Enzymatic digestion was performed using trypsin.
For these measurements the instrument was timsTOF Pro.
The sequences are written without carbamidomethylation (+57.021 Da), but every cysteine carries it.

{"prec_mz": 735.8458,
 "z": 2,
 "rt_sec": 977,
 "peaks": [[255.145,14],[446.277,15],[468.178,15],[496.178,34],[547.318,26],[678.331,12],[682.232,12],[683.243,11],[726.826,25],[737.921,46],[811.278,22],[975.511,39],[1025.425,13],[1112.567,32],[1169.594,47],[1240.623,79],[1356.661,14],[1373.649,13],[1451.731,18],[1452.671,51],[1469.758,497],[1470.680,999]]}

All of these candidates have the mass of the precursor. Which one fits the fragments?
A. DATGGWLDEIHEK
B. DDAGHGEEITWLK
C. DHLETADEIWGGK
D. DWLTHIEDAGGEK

Candidate B.

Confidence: firm
Fragment matches:
m/z 1470.680: parent+
m/z 1240.623: y11+
m/z 1169.594: y10+
m/z 975.511: y8+
m/z 496.178: b5+
m/z 1112.567: y9+
m/z 547.318: y4+
m/z 811.278: b8+
m/z 446.277: y3+
m/z 1025.425: b10+
m/z 678.331: y12++
m/z 682.232: b7+